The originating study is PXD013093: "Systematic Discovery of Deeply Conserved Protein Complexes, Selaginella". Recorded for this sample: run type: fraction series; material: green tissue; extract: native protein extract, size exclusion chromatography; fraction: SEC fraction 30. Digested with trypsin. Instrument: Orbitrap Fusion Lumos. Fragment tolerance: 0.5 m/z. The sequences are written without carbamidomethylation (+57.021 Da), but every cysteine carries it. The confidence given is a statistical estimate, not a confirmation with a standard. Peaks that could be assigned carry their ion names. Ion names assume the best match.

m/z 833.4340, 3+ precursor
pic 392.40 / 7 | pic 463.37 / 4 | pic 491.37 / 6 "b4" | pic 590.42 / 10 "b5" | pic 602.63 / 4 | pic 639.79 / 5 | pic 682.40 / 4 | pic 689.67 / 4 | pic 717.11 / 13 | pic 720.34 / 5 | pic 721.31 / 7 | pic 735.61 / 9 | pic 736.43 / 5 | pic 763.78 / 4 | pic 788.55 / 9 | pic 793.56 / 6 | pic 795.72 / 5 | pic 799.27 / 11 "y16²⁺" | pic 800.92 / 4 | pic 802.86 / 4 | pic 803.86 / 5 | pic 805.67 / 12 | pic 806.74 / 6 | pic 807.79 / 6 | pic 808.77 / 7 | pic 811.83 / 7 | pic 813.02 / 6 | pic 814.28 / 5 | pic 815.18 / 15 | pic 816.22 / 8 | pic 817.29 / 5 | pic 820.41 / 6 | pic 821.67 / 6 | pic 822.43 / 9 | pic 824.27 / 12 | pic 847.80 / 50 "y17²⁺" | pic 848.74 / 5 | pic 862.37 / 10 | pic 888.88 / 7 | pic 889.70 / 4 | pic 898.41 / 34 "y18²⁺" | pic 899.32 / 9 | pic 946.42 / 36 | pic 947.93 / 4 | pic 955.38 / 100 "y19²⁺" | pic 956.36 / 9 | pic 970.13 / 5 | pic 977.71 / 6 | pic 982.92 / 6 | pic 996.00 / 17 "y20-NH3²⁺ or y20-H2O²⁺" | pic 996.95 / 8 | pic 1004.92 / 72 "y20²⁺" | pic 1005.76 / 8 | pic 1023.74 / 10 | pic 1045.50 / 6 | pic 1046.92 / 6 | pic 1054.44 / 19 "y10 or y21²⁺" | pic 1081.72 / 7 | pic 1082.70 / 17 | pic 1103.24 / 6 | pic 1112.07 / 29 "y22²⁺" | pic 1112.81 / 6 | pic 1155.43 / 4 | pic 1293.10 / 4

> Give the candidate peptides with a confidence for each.
LYDVVNTPGVTADVSHIDASAVVR
Confidence: 99%
Runners-up: none

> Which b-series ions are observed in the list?
b4 and b5.

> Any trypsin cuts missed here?
No missed sites.